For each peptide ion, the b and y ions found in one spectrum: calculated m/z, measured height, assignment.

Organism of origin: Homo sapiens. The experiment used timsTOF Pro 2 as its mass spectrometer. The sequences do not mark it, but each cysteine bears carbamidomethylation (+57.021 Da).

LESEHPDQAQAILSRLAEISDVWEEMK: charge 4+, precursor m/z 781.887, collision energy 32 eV
243.1339   56.7 b(2)
278.1533   27.3 y(2)
407.1959   58.8 y(3)
504.2251   24.8 b(9)²⁺
512.2262   28.1 y(8)²⁺
536.2385   37.0 y(4)
568.2543   38.6 b(10)²⁺
568.7682   74.4 y(9)²⁺
596.2675   25.2 b(5)
603.7729   60.1 b(11)²⁺
660.3149   44.5 b(12)²⁺
716.8570   50.4 b(13)²⁺
722.3178   43.3 y(5)
803.4007   5.0 y(13)²⁺
808.3472   24.8 b(7)
821.3862   17.7 y(6)
846.9167   42.8 y(14)²⁺
894.9656   39.9 b(16)²⁺
903.4587   34.4 y(15)²⁺
930.4841   49.6 b(17)²⁺
936.4058   49.6 b(8)
936.4131   49.2 y(7)
960.0008   49.6 y(16)²⁺
995.0054   46.6 b(18)²⁺
995.5193   100.0 y(17)²⁺
1007.4429   14.3 b(9)
1023.4452   36.1 y(8)
1051.5475   57.1 b(19)²⁺
1059.5486   25.2 y(18)²⁺
1095.0635   12.2 b(20)²⁺
1095.0671   14.7 y(19)²⁺
1135.5015   21.9 b(10)
1136.5293   34.9 y(9)
1152.5769   27.3 b(21)²⁺
1159.0964   37.8 y(20)²⁺
1206.5386   9.7 b(11)
1265.5718   20.2 y(10)
1319.6227   19.8 b(12)
1336.6089   23.5 y(11)

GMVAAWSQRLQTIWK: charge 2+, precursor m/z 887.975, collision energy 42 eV
333.1921   98.0 y(2)
359.1747   38.8 b(4)
430.2119   100.0 b(5)
446.2762   34.9 y(3)
547.3239   48.7 y(4)
944.5676   41.5 y(7)
987.4829   37.5 b(9)
1072.6262   36.8 y(8)
1100.5670   24.3 b(10)
1228.6255   36.2 b(11)
1329.6732   38.8 b(12)
1345.7375   48.0 y(10)
1442.7573   55.9 b(13)

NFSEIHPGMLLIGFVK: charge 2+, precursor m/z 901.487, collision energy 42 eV
246.1812   63.4 y(2)
262.1186   42.8 b(2)
349.1506   50.3 b(3)
393.2496   64.6 y(3)
450.2711   46.9 y(4)
478.1932   58.8 b(4)
591.2773   44.0 b(5)
728.3362   65.1 b(6)
789.5233   10.3 y(7)
977.5853   100.0 y(9)
1074.6381   35.4 y(10)
1126.5350   25.7 b(10)
1211.6969   60.0 y(11)
1352.7031   21.1 b(12)
1409.7246   13.7 b(13)
1556.7930   33.7 b(14)

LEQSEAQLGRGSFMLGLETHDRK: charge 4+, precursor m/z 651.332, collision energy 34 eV
278.1535   92.3 y(4)²⁺
371.1925   58.9 b(3)
478.2514   85.7 y(8)²⁺
534.7935   66.7 y(9)²⁺
555.2997   66.1 y(4)
656.3475   82.1 y(5)
658.3043   74.4 b(6)
673.8479   92.9 y(11)²⁺
785.3900   81.5 y(6)
824.4116   38.7 b(15)²⁺
852.4359   75.6 y(15)²⁺
852.9223   43.5 b(16)²⁺
898.4741   31.0 y(7)
908.9780   54.8 y(16)²⁺
909.4644   80.4 b(17)²⁺
955.4955   75.6 y(8)
956.4683   39.3 b(9)
973.0073   100.0 y(17)²⁺
1008.5258   20.2 y(18)²⁺
1068.5796   51.8 y(9)
1073.0471   24.4 y(19)²⁺
1116.5631   44.0 y(20)²⁺

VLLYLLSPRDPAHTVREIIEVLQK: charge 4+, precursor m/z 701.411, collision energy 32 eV
213.1598   51.3 b(2)
326.2438   57.3 b(3)
489.3072   38.7 b(4)
602.3912   85.4 b(5)
664.4008   70.0 y(11)²⁺
816.9752   84.7 y(14)²⁺
874.4887   64.0 y(15)²⁺
1044.5817   100.0 y(18)²⁺
1158.6573   64.6 b(20)²⁺

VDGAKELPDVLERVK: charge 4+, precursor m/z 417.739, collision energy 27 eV
478.2822   60.8 y(8)²⁺
531.3250   100.0 y(4)
600.2988   60.8 b(6)
644.4090   45.8 y(5)
858.5043   72.5 y(7)
955.5571   22.5 y(8)

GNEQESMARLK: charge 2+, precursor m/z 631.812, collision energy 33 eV
301.1143   100.0 b(3)
416.2980   66.9 y(3)
429.1729   84.7 b(4)
558.2155   52.4 b(5)
705.4076   79.1 y(6)
834.4502   39.5 y(7)
962.5088   42.7 y(8)
1003.4261   68.6 b(9)
1091.5514   25.8 y(9)

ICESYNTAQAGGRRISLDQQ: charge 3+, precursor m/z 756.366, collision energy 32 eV
274.1220   31.8 b(2)
403.1646   42.7 b(3)
490.1966   40.6 b(4)
653.2599   19.2 b(5)
664.8551   28.5 y(12)²⁺
750.8975   39.9 y(14)²⁺
767.3029   6.9 b(6)
807.9189   37.5 y(15)²⁺
889.4506   27.0 y(16)²⁺
932.9667   58.3 y(17)²⁺
996.9814   36.9 b(18)²⁺
997.4879   100.0 y(18)²⁺
1061.0107   18.0 b(19)²⁺
1077.5033   30.9 y(19)²⁺

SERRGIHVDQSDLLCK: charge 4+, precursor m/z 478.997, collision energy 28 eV
307.1435   24.0 y(2)
373.1830   24.6 b(3)
418.7279   37.9 b(7)²⁺
468.2621   28.0 b(8)²⁺
525.7756   100.0 b(9)²⁺
533.3116   24.3 y(4)
589.8049   25.1 b(10)²⁺
648.3385   17.3 y(5)
690.8344   27.5 b(12)²⁺
735.3705   29.8 y(6)

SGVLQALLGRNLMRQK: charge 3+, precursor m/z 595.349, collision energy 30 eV
216.1399   28.4 y(3)²⁺
244.1292   25.6 b(3)
357.2133   18.5 b(4)
485.2718   19.1 b(5)
501.7849   22.9 y(8)²⁺
556.3090   13.0 b(6)
558.3270   18.1 y(9)²⁺
611.8669   27.6 b(12)²⁺
614.8690   26.6 y(10)²⁺
650.3875   95.6 y(11)²⁺
669.3930   12.4 b(7)
677.3872   22.5 b(13)²⁺
714.4168   44.4 y(12)²⁺
770.9589   100.0 y(13)²⁺
820.4930   16.8 y(14)²⁺
849.0038   24.5 y(15)²⁺

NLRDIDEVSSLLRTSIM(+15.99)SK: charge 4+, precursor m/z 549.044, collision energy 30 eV
499.2623   51.7 b(4)
532.8102   77.6 y(9)²⁺
576.3263   72.4 y(10)²⁺
612.3464   59.2 b(5)
619.8423   71.2 y(11)²⁺
669.3765   66.7 y(12)²⁺
727.3734   6.3 b(6)
733.8978   47.7 y(13)²⁺
856.4159   100.0 b(7)
951.5292   24.1 y(8)
955.4843   14.9 b(8)

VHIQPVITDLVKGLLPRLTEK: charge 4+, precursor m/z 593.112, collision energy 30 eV
350.2187   32.8 b(3)
478.2773   38.1 b(4)
577.8664   100.0 y(10)²⁺
627.4006   31.3 y(11)²⁺
646.3882   18.5 y(5)
674.3984   43.8 b(6)
741.4561   58.1 y(13)²⁺
743.4410   30.2 y(6)
757.4587   46.8 b(14)²⁺
787.4825   36.2 b(7)
791.9800   47.2 y(14)²⁺
848.5220   29.8 y(15)²⁺
856.5251   20.0 y(7)
888.5302   20.4 b(8)
898.0562   22.6 y(16)²⁺
946.5826   39.6 y(17)²⁺
1003.5571   17.0 b(9)
1026.6306   50.2 y(9)
1116.6411   39.2 b(10)

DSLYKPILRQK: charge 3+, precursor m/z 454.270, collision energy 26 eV
377.7503   37.3 y(6)²⁺
431.2725   24.2 y(3)
441.7978   29.1 y(7)²⁺
523.3295   31.1 y(8)²⁺
544.3566   20.4 y(4)
579.8715   38.0 y(9)²⁺
623.3875   24.7 y(10)²⁺
657.4406   32.4 y(5)
704.3614   14.9 b(6)
754.4934   100.0 y(6)
882.5883   10.9 y(7)